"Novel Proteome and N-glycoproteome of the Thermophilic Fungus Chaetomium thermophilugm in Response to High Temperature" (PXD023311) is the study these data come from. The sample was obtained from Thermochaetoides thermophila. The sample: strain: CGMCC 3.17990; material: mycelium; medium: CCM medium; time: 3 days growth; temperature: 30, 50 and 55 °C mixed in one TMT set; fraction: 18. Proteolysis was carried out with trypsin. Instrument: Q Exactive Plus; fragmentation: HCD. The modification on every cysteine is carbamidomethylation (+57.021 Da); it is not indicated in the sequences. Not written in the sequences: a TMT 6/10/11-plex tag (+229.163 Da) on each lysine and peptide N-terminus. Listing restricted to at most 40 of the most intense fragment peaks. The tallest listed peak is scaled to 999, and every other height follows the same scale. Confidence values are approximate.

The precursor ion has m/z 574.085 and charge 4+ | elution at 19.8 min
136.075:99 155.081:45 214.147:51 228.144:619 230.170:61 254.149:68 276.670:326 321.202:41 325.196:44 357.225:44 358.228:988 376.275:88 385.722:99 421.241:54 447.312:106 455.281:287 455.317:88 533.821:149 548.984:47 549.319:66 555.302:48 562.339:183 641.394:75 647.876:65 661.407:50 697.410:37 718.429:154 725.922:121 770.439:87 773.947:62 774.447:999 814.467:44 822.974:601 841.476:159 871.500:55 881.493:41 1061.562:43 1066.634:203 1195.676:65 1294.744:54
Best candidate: GAPPPPPGVVEPGKPWPR (prob. 99%)
Modified residues: only the fixed ones; Molecular formula: C103[13C]8H171N25[15N]2O25; Theoretical neutral mass: 2292.3149 Da; Taxon: Chaetomium thermophilum; Neutral mass: 2292.311 Da; Order taken from the database: G1-A2, P12-K14, P15-R18
Interpreted peaks: {"155.081": "internal PG", "230.170": "whole tag", "254.149": "internal PGV", "358.228": "b2", "455.281": "b3", "455.317": "internal KP", "533.821": "y7 2+", "548.984": "y13 3+", "549.319": "y13 3+ M+1", "555.302": "y4", "641.394": "internal KPW", "647.876": "y9 2+", "697.410": "y10 2+", "725.922": "y11 2+", "774.447": "y12 2+", "814.467": "y13-NH3 2+", "822.974": "y13 2+", "871.500": "y14 2+", "1066.634": "y7", "1195.676": "y8", "1294.744": "y9"}